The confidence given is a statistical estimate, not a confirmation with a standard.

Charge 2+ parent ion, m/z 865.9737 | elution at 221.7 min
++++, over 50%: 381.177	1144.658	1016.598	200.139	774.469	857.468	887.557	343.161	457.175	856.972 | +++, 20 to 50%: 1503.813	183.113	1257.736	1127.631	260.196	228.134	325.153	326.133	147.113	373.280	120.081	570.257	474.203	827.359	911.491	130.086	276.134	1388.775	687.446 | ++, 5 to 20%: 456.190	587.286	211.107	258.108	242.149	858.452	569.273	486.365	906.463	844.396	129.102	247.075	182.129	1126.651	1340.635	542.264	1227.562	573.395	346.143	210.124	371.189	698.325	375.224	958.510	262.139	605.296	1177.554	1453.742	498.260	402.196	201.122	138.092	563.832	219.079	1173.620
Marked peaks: 129.102 = y_1-H2O+; 130.086 = y_1-NH3+; 147.113 = y_1+; 183.113 = internal IS-H2O; 200.139 = a_2+; 201.122 = internal IS; 210.124 = b_2-H2O+; 211.107 = b_2-NH3+; 219.079 = internal DM-CO; 228.134 = b_2+; 242.149 = internal LQ; 247.075 = internal DM; 258.108 = internal QE; 260.196 = y_2+; 325.153 = b_3-H2O+; 326.133 = b_3-NH3+; 343.161 = b_3+; 346.143 = internal VDM; 371.189 = internal LQE; 373.280 = y_3+; 402.196 = internal ISNS; 456.190 = b_4-H2O+; 457.175 = b_4-NH3+; 474.203 = b_4+; 486.365 = y_4+; 563.832 = y_10-H2O++; 569.273 = b_5-H2O+; 570.257 = b_5-NH3+; 573.395 = y_5+; 587.286 = b_5+; 687.446 = y_6+; 698.325 = b_6-NH3+; 774.469 = y_7+; 827.359 = b_7-NH3+; 844.396 = b_7+; 856.972 = prec-H2O++; 857.468 = prec-H2O++ isotope; 887.557 = y_8+; 1016.598 = y_9+; 1126.651 = y_10-H2O+; 1127.631 = y_10-NH3+; 1144.658 = y_10+; 1227.562 = b_11-H2O+; 1257.736 = y_11+; 1388.775 = y_12+; 1453.742 = b_13-H2O+; 1503.813 = y_13+
Call: QVDMLQEISNSLLIK (firm, 99%)
Precursor error: +2.6 ppm | Share of listed intensity explained: 83% | Bond coverage: 13 of 14 | Species: Homo sapiens | Measured neutral mass: 1729.933 Da | Residues the ladder does not order: Q1-V2

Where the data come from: The sample was obtained from Homo sapiens. The sample: material: peripheral blood mononuclear cell nuclear extract; treatment: none (nuclear proteome); extract: nuclear extract, FASP digest; method: label-free, SAX fractionation; fraction: SAX pH 3. The peptide ions were fragmented by HCD.